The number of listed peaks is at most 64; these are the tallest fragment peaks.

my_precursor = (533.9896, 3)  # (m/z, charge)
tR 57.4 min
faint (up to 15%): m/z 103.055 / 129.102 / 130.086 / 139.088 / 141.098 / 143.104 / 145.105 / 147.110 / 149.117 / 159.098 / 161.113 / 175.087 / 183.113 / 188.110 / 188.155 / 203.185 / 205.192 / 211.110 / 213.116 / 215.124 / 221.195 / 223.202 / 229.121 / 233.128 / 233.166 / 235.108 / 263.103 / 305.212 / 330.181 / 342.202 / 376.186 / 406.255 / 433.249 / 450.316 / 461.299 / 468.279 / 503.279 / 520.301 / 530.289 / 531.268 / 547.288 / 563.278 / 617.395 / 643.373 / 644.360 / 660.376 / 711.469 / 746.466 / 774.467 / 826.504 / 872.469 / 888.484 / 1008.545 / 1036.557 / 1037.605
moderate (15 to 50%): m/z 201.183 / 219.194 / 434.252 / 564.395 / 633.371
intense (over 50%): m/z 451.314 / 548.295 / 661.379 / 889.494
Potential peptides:
  (+304.21)-ENLLDFIK(+304.21)	0.99
Modified residues: an iTRAQ 8-plex tag on the N-terminus and an iTRAQ 8-plex tag on K8
Theoretical neutral mass: 1598.9493 Da
Share of listed intensity explained: 71%
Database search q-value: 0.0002
Organism: Homo sapiens
Order taken from the database: none
Fragment assignments: int DF-CO (235.108), int DF (263.103), cleaved tag (305.212), int LLD (342.202), int LDF (376.186), a1 (406.255), b1 (434.252), y1 (451.314), a2 (520.301), b2-H2O (530.289), b2-NH3 (531.268), b2 (548.295), y2 (564.395), b3-H2O (643.373), b3-NH3 (644.360), b3 (661.379), y3 (711.469), a4 (746.466), b4 (774.467), y4 (826.504), b5-NH3 (872.469), b5 (889.494), b6 (1036.557)

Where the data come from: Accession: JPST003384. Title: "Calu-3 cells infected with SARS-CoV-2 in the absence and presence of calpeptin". The sample derives from Homo sapiens. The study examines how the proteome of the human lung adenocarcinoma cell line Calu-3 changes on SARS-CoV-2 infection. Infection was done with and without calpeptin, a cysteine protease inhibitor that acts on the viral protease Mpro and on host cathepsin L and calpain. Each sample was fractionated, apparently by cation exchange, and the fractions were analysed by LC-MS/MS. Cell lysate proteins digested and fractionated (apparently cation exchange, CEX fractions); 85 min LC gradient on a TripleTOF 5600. Sample details: strain: Calu-3; material: cells. Proteolytic enzyme: trypsin. Mass spectrometer used: TripleTOF 5600.